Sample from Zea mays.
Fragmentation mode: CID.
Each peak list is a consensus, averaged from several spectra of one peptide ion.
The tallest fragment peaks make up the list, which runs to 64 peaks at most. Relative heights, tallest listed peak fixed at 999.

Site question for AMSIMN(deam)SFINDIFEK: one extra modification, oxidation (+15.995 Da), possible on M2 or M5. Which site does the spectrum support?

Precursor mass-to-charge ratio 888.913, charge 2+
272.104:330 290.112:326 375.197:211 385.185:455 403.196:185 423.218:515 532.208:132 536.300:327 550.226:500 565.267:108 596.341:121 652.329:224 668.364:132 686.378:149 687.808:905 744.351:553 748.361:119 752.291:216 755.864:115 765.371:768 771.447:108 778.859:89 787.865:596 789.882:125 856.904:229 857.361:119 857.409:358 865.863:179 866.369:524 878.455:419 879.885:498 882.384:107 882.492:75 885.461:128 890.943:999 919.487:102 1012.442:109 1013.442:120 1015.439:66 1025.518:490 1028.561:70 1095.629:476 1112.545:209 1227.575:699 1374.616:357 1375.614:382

Supporting ion data: y11++ at 687.808, y12++ at 744.351 and y13++ at 787.865. Fit: M5, not M2. Site: M5. Peptide: AMSIM(ox)N(deam)SFINDIFEK.

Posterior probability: 99%
Matched peaks: y3 = 423.22 | y4 = 536.30 | y6 = 765.37 | y7 = 878.46 | y8 = 1025.52 | y9 = 1112.55 | y10 = 1227.58 | y11 = 1374.62 | y11++ = 687.81 | y12++ = 744.35 | y13++ = 787.87 | b3 = 290.11 | b4 = 403.20 | b5 = 550.23 | b7 = 752.29 | b9 = 1012.44 | y13-CH4SO++ = 755.86 | y13-H2O++ = 778.86 | b3-H2O = 272.10 | b4-H2O = 385.19 | a4 = 375.20 | parent-CH4SO++ = 856.90 | parent-H2O++ = 879.89 | parent-CH4SO++ 13C = 857.41 | b9 13C = 1013.44 | y11 13C = 1375.61